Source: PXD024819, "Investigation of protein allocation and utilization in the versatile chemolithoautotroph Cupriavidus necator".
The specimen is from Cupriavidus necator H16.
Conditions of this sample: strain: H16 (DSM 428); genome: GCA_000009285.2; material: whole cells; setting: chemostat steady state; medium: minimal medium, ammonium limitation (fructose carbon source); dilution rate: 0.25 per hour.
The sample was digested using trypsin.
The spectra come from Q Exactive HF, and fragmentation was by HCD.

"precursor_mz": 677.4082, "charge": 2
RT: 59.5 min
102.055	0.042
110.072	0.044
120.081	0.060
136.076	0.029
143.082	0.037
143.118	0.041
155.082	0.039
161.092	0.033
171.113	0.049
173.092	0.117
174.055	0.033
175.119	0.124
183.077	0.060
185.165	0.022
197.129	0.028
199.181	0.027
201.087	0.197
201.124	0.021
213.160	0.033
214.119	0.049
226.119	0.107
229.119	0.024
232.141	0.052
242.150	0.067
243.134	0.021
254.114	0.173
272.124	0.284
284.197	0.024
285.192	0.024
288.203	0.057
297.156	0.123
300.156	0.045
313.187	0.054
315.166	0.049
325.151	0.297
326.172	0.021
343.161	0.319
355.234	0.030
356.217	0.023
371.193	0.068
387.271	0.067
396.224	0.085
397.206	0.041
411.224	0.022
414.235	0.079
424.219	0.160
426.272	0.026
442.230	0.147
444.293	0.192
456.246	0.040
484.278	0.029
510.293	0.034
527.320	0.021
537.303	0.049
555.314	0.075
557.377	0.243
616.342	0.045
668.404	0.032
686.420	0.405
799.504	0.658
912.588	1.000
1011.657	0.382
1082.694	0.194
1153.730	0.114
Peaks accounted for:
  912.588 y8
  799.504 y7
  686.420 y6
  1011.657 y9
  343.161 b4
  325.151 b4-H2O
  272.124 b3
  557.377 y5
  201.087 b2
  1082.694 y10
  444.293 y4
  254.114 b3-H2O
  424.219 b5-H2O
  442.230 b5
  175.119 y1
  173.092 a2
  1153.730 y11
  414.235 a5
  555.314 b6
  387.271 y3
  242.150 internal AAV
  183.077 b2-H2O
  288.203 y2
  313.187 internal AAAV
  214.119 internal AAA
  315.166 a4
  537.303 b6-H2O
  171.113 internal AV
  300.156 internal EIG
  102.055 a1
  143.118 internal AV-CO
  143.082 internal AA
  213.160 internal VL
  668.404 b7
  355.234 internal AAVL
  284.197 internal AVL
  356.217 internal LLE
  185.165 internal VL-CO
  527.320 a6
  243.134 internal LE
Proposed sequence: EAAAVLLEIGVIR (confidence 99%)
Mods: none
Formula: C61H108N16O18
Precursor error: -0.7 ppm
Explained intensity: 85%
Cleavages seen: 11 of 12
From protein: ABC transporter permease (H16_A3022, Q0K7C4)
Measured neutral mass: 1352.802 Da